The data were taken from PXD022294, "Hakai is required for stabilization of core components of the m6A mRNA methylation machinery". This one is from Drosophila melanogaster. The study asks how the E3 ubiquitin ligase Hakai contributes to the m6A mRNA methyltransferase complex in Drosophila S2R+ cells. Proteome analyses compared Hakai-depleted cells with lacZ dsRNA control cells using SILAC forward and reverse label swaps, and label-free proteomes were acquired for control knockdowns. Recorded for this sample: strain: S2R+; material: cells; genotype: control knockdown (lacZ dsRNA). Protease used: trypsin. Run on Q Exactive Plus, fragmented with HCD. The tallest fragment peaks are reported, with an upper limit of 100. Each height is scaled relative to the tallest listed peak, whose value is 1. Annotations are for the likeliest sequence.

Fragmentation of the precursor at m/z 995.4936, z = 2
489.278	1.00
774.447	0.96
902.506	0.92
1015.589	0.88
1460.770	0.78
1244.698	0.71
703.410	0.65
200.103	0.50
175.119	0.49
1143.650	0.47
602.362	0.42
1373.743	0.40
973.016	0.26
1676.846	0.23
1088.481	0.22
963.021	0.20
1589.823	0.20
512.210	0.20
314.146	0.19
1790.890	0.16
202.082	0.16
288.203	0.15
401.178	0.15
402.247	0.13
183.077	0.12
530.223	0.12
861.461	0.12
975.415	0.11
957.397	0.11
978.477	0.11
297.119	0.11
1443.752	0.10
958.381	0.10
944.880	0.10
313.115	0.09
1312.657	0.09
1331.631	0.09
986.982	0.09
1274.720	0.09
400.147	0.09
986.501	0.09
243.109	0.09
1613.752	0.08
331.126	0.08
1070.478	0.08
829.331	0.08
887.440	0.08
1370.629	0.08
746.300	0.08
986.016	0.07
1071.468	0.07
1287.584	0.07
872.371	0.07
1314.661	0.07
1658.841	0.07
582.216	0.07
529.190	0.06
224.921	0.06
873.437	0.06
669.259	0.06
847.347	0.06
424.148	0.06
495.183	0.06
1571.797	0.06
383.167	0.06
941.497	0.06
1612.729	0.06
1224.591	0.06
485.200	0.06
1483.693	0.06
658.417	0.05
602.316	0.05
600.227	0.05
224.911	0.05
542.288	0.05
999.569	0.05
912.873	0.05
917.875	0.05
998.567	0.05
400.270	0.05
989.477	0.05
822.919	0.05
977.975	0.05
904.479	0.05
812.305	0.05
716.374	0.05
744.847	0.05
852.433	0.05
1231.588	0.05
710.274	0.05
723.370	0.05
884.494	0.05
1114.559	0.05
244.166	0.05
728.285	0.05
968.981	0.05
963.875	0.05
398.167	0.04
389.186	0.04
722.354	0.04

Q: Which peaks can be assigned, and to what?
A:
175.119	y1
183.077	b2-17
200.103	b2
202.082	int. NS
243.109	int. QN
288.203	y2
297.119	b3-17
313.115	int. NSE-18
314.146	b3
331.126	int. NSE
383.167	b4-18
401.178	b4
402.247	y3
489.278	y4
512.210	b5-18
530.223	b5
600.227	b6-17
602.362	y5
703.410	y6
728.285	b7-18
746.300	b7
774.447	y7
829.331	b8-18
847.347	b8
884.494	y8-18
887.440	y16-17(2+)
902.506	y8
957.397	b9-18
958.381	b9-17
986.982	prec-17(2+)
998.567	y9-17
999.569	y9-17+i
1015.589	y9
1070.478	b10-18
1071.468	b10-17
1088.481	b10
1143.650	y10
1244.698	y11
1287.584	b12
1370.629	b13-18
1373.743	y12
1443.752	y13-17
1460.770	y13
1483.693	b14-18
1571.797	y14-18
1589.823	y14
1658.841	y15-18
1676.846	y15
1790.890	y16

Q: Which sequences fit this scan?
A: AQNSESETQLQATISNLR, 0.99

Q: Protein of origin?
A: Golgin-245 (Golgin245, Q9W1R3), residues 1012 to 1029.

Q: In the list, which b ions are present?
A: b2, b3, b4, b5, b7, b8, b10 and b12.

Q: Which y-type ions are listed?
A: y1, y2, y3, y4, y5, y6, y7, y8, y9, y10, y11, y12, y13, y14, y15 and y16.

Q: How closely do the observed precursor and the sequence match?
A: The calculated m/z comes out at 995.4954, for an error of -1.8 ppm.